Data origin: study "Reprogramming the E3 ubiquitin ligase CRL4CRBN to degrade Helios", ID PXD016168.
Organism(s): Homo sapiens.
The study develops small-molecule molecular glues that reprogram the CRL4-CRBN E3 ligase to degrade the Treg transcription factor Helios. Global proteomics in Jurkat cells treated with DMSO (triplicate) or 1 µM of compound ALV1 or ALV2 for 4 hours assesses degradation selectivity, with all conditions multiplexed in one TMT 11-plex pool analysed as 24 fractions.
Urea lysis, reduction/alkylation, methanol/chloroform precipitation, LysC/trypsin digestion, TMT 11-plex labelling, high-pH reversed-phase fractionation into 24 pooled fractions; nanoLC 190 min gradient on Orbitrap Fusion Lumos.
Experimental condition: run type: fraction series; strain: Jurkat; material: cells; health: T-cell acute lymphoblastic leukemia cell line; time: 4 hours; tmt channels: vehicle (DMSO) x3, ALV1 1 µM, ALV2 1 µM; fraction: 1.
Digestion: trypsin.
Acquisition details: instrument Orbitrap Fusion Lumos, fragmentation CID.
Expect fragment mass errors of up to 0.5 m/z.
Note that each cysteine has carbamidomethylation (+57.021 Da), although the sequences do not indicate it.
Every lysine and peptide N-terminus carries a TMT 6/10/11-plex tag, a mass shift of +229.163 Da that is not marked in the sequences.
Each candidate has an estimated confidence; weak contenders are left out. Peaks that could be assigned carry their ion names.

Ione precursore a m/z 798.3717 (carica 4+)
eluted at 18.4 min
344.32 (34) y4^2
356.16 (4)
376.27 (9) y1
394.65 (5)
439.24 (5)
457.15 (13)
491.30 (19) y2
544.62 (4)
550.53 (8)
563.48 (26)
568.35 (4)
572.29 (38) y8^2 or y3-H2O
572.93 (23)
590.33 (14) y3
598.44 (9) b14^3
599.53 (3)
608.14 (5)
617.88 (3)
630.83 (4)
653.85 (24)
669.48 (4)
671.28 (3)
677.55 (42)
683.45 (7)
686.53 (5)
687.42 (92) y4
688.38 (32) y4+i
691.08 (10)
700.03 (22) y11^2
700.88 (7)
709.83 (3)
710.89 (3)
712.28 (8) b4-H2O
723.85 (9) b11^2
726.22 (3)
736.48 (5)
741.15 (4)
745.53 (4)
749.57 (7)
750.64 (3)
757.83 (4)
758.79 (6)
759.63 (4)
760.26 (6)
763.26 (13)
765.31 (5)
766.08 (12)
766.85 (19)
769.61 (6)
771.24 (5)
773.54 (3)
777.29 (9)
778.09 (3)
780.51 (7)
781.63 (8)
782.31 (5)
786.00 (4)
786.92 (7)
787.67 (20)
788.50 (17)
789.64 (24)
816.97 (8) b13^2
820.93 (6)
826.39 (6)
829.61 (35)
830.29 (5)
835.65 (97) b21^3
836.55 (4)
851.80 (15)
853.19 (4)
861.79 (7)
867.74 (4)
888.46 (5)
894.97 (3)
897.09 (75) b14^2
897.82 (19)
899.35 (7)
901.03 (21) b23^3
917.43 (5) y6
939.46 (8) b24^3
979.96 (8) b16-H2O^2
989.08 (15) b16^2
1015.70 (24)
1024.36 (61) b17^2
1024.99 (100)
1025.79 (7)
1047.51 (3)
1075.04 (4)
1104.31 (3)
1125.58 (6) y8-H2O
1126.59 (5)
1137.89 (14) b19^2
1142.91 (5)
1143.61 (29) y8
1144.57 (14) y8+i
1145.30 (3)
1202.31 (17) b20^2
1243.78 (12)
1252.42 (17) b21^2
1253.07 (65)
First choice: HEPHQDSGEEAEGCPSAPEETPVDK
Probability: 99%
Modified residues: only the fixed ones; Formula: C127[13C]8H206N34[15N]2O51S; Theoretical neutral mass: 3189.4562 Da; Precursor mass error: +0.5 ppm; Bonds covered: 11 of 24; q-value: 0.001; Protein: Calmin (CLMN, Q96JQ2); Protein positions: 629-653; Protein's organism: Homo sapiens